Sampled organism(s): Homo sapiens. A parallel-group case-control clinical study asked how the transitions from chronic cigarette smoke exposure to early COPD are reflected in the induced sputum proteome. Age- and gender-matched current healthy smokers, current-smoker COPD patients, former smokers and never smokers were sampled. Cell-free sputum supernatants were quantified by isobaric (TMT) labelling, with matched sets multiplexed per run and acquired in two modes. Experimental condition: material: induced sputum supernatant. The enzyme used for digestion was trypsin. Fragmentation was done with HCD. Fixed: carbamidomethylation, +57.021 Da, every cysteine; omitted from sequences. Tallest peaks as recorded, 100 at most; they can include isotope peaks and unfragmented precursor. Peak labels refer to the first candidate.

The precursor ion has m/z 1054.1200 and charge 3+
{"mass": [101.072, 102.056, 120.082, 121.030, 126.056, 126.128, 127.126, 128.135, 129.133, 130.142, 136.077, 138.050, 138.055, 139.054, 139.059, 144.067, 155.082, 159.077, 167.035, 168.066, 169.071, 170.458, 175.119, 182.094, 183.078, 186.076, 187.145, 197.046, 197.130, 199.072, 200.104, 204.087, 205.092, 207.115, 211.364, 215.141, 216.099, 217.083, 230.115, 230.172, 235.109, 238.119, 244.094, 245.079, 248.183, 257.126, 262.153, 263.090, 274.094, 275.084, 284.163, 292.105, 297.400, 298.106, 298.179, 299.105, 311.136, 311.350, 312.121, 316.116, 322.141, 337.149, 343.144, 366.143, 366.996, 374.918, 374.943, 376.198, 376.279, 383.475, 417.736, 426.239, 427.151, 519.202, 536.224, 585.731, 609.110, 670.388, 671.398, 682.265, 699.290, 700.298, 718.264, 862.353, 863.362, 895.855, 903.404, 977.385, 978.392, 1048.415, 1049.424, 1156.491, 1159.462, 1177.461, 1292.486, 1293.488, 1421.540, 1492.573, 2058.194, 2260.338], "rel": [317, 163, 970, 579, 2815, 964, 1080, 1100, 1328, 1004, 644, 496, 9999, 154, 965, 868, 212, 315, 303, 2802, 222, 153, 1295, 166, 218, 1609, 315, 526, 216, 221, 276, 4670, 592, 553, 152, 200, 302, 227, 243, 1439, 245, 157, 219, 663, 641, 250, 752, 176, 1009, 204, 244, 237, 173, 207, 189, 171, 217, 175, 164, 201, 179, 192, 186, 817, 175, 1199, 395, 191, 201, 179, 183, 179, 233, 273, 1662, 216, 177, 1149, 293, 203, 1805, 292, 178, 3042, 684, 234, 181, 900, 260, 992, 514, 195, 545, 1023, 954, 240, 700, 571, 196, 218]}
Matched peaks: 175.119 is y1 +R; 262.153 is y2 +S; 376.198 is y3 +N; 536.224 is y4 +C; 699.290 is y5 +Y; 862.353 is y6 +Y; 977.385 is y7 +D; 1048.415 is y8 +A; 1177.461 is y9 +E; 1292.486 is y10 +D; 1421.540 is y11 +E; 1492.573 is y12 +A; 235.109 is b2 +FS; 519.202 is y4-NH3; 682.265 is y5-NH3; 1159.462 is y9-H2O; 207.115 is a2; 230.115 is int TGA; 257.126 is int GAQ; 298.106 is int AED-H2O; 316.116 is int AED; 101.072 is imm. Q; 102.056 is imm. E; 120.082 is imm. F; 136.077 is imm. Y; 700.298 is y5 iso1; 863.362 is y6 iso1; 978.392 is y7 iso1; 1049.424 is y8 iso1; 1293.488 is y10 iso1
Match: FSGSSSGNTASLTITGAQAEDEADYYCNSR selected as M+1 - 0.85
Modifications: only the fixed ones
Chemical formula: C129H195N37O54S
Intensity explained: 30%
From protein: Immunoglobulin lambda variable 3-19 (IGLV3-19, P01714)
Protein's organism: Homo sapiens
Observed mass: 3159.338 Da (M+1 peak)